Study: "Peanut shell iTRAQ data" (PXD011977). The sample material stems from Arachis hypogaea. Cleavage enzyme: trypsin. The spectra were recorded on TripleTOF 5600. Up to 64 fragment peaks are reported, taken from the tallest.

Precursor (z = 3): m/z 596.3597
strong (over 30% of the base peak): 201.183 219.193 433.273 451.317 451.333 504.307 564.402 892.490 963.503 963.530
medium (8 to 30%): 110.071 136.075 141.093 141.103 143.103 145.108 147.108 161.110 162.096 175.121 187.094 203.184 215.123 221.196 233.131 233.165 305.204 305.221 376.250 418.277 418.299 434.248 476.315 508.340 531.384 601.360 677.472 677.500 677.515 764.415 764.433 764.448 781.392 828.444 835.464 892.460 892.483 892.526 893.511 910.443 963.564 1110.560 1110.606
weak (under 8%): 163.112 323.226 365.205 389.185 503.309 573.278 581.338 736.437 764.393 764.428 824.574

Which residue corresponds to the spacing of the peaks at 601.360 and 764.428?
That is a gap of 163.068, so it matches tyrosine (Y) (residue mass 163.063).

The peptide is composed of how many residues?
It contains 11 residues.

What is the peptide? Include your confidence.
- [iTRAQ8plex]-QAPYAGAFLLK[iTRAQ8plex] (almost certain)

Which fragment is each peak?
136.075	imm(Y)
389.185	int(PYAG)
433.273	b1
451.317	y1
476.315	a2
504.307	b2
564.402	y2
601.360	b3
677.500	y3
764.428	b4
835.464	b5
892.483	b6
963.530	b7
1110.606	b8

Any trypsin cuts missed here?
No, none.

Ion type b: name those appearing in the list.
b1, b2, b3, b4, b5, b6, b7 and b8.